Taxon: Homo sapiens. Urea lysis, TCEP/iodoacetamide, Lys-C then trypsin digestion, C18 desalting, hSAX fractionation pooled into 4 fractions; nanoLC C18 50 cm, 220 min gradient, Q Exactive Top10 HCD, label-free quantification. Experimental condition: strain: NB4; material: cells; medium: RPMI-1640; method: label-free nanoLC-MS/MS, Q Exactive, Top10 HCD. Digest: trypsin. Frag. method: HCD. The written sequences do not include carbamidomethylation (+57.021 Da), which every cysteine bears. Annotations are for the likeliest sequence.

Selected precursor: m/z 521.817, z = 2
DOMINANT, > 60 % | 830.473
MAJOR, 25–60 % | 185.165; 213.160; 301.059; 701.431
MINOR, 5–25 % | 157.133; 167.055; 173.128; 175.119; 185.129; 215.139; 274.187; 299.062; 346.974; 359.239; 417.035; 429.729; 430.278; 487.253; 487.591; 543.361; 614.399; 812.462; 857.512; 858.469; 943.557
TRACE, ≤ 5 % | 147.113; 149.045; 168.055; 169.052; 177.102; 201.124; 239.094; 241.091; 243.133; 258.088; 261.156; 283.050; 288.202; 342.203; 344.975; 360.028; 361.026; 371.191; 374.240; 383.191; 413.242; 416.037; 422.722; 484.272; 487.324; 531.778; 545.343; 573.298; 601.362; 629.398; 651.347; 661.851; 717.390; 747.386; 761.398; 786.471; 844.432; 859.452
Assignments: y1 = 175.119, y2 = 288.202, y3 = 359.239, y4 = 430.278, y5 = 543.361, y6 = 614.399, y7 = 701.431, y8 = 830.473, y9 = 943.557, b2 = 213.160, b3 = 342.203, y8-H2O = 812.462, a2 = 185.165, internal AL-CO = 157.133, internal AL = 185.129, internal LQ[+0.9840]-CO = 215.139, internal LQ[+0.9840] = 243.133
Suggested sequence: VLQ[+0.9840]SALAAIR
Chance of being right: 99%
Lower-ranked matches: none close
Formula: C46H83N13O14 | Calculated monoisotopic mass: 1041.6182 Da | Backbone bonds with an ion: 9 of 9 | Neutral mass: 1041.619 Da | Order not fixed by the main ion series: none